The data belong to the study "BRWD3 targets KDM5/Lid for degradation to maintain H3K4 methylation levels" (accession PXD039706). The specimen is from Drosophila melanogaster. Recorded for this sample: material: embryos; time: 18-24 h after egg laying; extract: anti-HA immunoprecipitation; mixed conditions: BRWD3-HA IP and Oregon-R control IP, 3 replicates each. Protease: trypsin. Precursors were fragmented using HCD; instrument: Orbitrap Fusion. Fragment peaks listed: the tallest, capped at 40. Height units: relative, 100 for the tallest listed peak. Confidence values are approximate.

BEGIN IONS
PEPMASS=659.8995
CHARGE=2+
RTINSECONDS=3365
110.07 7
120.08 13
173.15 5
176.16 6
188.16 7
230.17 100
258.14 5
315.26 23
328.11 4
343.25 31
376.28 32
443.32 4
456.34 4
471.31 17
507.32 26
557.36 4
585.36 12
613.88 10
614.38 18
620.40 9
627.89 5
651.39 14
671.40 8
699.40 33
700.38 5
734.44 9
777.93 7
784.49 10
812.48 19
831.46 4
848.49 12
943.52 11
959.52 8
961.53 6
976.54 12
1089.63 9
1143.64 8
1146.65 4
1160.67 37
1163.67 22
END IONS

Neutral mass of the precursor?
1317.784 Da, the result of (m/z minus 1.00728) times 2.

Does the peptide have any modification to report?
Yes, it bears a TMT 6/10/11-plex tag on the N-terminus and a TMT 6/10/11-plex tag on K7.

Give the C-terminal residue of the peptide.
K, that is, lysine.

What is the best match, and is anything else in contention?
1. [+229.1629]-LQNNIMK[+229.1629], 0.99

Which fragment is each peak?
376.28	y(1)
507.32	y(2)
620.40	y(3)
734.44	y(4)
848.49	y(5)
976.54	y(6)
343.25	b(1)
471.31	b(2)
585.36	b(3)
699.40	b(4)
812.48	b(5)
943.52	b(6)
831.46	y(5)-NH3
959.52	y(6)-NH3
315.26	a(1)
443.32	a(2)
557.36	a(3)
671.40	a(4)
784.49	a(5)
651.39	parent-NH3++
230.17	cleaved tag